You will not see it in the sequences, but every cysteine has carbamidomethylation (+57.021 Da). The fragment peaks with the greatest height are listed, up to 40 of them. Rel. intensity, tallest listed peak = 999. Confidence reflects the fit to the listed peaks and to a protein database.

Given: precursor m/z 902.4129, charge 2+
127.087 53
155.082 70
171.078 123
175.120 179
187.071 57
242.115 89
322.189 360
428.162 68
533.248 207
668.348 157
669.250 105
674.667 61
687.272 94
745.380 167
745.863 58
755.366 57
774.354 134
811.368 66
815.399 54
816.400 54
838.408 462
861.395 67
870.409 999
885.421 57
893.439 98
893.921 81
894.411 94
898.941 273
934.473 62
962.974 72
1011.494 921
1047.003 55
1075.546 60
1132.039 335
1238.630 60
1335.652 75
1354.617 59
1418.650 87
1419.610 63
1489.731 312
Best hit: SLERPM(+15.99)SSASM(+15.99)ASDFR
Probability: 60%
Next best: none found
Neutral mass: 1802.811 Da
Annotated peaks: {"y1": 175.120, "y2": 322.189, "precursor-CH4SO(2+)": 870.409}

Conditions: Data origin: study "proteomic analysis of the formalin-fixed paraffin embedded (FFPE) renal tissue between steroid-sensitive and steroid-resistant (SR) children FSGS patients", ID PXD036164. Taxonomy: Homo sapiens. The sample: material: kidney biopsy, formalin-fixed paraffin-embedded; clinical group: focal segmental glomerulosclerosis (children). Enzyme used for proteolysis: trypsin. Spectra were acquired by HCD fragmentation; the instrument was Q Exactive HF.